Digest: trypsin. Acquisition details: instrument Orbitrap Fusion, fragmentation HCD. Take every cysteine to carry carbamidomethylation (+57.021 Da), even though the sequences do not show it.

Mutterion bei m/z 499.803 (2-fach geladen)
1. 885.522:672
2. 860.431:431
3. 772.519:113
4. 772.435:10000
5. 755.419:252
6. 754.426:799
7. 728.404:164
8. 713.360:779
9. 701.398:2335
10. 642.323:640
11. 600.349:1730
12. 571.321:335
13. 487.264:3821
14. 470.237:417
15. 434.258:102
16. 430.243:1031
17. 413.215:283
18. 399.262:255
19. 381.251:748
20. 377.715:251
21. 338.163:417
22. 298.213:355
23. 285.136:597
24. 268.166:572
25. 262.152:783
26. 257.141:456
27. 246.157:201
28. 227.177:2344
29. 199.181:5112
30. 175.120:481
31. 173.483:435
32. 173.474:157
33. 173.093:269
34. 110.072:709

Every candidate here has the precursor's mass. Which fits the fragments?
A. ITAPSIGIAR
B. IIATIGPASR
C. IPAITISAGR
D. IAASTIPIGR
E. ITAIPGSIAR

Choice B, IIATIGPASR. Matched fragment ions of the b and y series: 3 for A, 11 for B, 2 for C, 2 for D and 5 for E.

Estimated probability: 99%
Ion assignments:
m/z 175.120: y1
m/z 262.152: y2
m/z 430.243: y4
m/z 487.264: y5
m/z 600.349: y6
m/z 701.398: y7
m/z 772.435: y8
m/z 885.522: y9
m/z 227.177: b2
m/z 298.213: b3
m/z 399.262: b4
m/z 413.215: y4-17
m/z 470.237: y5-17
m/z 754.426: y8-18
m/z 377.715: y8-18^2+
m/z 434.258: y9-18^2+
m/z 381.251: b4-18
m/z 199.181: a2
m/z 173.093: internal AT
m/z 268.166: internal IGP